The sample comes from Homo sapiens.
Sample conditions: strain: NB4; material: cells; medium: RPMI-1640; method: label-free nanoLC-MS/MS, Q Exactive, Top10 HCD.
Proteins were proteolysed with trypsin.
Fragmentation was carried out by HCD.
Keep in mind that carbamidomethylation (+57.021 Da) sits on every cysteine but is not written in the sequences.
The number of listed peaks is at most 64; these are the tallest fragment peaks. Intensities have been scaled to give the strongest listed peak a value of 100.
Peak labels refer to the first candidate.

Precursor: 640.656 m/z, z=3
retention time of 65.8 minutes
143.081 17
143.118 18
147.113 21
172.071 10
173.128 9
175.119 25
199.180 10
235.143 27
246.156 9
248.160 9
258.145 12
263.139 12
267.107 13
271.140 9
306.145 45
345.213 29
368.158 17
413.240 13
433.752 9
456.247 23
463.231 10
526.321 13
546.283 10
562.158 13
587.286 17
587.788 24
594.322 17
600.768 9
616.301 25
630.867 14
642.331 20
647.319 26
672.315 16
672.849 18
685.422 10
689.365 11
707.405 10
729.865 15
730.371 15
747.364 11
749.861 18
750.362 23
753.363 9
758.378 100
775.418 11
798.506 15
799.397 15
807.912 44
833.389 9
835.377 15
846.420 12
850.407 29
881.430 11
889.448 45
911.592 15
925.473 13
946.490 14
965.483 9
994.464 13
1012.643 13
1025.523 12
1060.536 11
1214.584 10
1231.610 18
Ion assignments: y1 +R = 175.12; y4 +ELE = 546.28; y6 +KT = 775.42; y8 +GN = 946.49; y9 +N = 1060.54; y10(2+) +N = 587.79; y11 +G = 1231.61; y11(2+) = 616.30; y12(2+) +L = 672.85; y13(2+) +N = 729.87; y14(2+) +G = 758.38; y15(2+) +V = 807.91; y16(2+) +Y = 889.45; b1 +(carb)-V = 143.08; b2 +Y = 306.15; b6 = 689.37; y11-17 = 1214.58; y14-17(2+) = 749.86; y15-17(2+) = 799.40; internal-GN = 172.07; internal-YV-28 = 235.14; internal-YV = 263.14; internal-VGN = 271.14; y13(2+) iso1 = 730.37; y14-17(2+) iso1 = 750.36
Proposed peptides:
1. (carb)-VYVGNLGNNGNKTELER, 99%
PTMs: carbamylation on the N-terminus; Elemental formula: C80H130N26O29; Matched intensity: 51%; Protein match: Serine/arginine-rich splicing factor 3 (SRSF3, P84103); Taxon: Homo sapiens; Observed mass: 1918.946 Da